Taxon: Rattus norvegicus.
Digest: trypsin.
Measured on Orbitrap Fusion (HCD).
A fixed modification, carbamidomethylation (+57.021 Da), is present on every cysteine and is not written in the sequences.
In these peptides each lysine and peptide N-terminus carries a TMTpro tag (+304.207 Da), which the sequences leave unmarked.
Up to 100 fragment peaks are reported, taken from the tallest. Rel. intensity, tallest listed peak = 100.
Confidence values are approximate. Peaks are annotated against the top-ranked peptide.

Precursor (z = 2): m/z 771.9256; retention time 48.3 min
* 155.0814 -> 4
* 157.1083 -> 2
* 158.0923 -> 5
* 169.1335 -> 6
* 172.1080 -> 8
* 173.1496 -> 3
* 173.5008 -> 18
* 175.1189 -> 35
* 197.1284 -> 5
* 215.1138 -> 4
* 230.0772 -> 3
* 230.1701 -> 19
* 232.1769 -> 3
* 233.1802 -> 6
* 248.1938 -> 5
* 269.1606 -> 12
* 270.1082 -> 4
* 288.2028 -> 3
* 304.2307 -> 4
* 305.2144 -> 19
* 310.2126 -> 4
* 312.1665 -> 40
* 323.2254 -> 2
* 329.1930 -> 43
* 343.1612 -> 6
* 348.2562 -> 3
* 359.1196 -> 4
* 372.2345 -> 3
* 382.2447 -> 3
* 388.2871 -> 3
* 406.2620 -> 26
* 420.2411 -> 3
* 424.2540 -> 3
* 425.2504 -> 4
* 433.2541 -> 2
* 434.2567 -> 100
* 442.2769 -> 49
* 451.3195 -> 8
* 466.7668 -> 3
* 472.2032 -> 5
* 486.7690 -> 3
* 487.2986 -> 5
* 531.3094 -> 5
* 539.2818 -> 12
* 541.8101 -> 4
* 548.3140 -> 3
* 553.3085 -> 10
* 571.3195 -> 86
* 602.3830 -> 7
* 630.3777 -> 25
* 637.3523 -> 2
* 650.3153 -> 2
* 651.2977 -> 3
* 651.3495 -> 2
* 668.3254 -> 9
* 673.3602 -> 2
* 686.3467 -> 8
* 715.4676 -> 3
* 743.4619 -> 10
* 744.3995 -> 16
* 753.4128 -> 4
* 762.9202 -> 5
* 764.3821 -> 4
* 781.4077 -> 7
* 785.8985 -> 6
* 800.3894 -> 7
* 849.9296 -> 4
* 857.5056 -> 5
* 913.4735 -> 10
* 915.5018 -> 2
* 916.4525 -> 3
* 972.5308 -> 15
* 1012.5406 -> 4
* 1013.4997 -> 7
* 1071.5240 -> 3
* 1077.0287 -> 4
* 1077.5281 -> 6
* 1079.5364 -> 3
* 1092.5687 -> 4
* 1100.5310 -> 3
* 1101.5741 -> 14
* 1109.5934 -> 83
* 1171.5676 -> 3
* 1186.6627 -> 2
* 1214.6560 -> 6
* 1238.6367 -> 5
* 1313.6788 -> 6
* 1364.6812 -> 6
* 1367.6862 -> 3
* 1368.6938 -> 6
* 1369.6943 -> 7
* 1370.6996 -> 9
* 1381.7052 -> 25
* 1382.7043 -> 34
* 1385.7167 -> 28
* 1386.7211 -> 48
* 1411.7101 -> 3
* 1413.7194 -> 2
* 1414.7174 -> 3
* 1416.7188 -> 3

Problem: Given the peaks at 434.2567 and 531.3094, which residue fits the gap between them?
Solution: The peaks are 97.0527 apart, matching proline (P) with residue mass 97.0528.

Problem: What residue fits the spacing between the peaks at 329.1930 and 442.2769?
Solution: A difference of 113.0839 is observed; it matches leucine or isoleucine (L/I), residue mass 113.0841.

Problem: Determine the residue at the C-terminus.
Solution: Arginine, i.e. R.

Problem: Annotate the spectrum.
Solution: 175.1189 -> y1; 329.1930 -> y3; 442.2769 -> y4; 571.3195 -> y5; 686.3467 -> y6; 800.3894 -> y7; 913.4735 -> y8; 1012.5406 -> y9; 1109.5934 -> y10; 434.2567 -> b1; 531.3094 -> b2; 630.3777 -> b3; 743.4619 -> b4; 857.5056 -> b5; 972.5308 -> b6; 1101.5741 -> b7; 1214.6560 -> b8; 157.1083 -> y1-18; 158.0923 -> y1-17; 215.1138 -> y2-17; 312.1665 -> y3-17; 425.2504 -> y4-17; 553.3085 -> y5-18; 1092.5687 -> y10-17; 406.2620 -> a1; 602.3830 -> a3; 715.4676 -> a4; 1186.6627 -> a8; 762.9202 -> prec-18^2; 155.0814 -> internal PG; 169.1335 -> internal PV-28; 197.1284 -> internal PV; 230.0772 -> internal ND; 310.2126 -> internal PVL; 343.1612 -> internal LND; 359.1196 -> internal NDE; 424.2540 -> internal PVLN; 472.2032 -> internal LNDE; 539.2818 -> internal PVLND; 668.3254 -> internal PVLNDE; 305.2144 -> cleaved tag

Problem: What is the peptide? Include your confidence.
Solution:
1. EPVLNDELPGR: near certain

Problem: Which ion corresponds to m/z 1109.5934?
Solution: The annotation at m/z 1109.5934 is y10, which stands for the last 10 residues (PVLNDELPGR), charge 1+.

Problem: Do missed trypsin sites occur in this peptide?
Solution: No missed cleavages.

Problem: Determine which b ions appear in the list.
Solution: b1, b2, b3, b4, b5, b6, b7 and b8.

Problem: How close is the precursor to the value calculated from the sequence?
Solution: The calculated m/z is 771.9260, so the error is -0.5 ppm.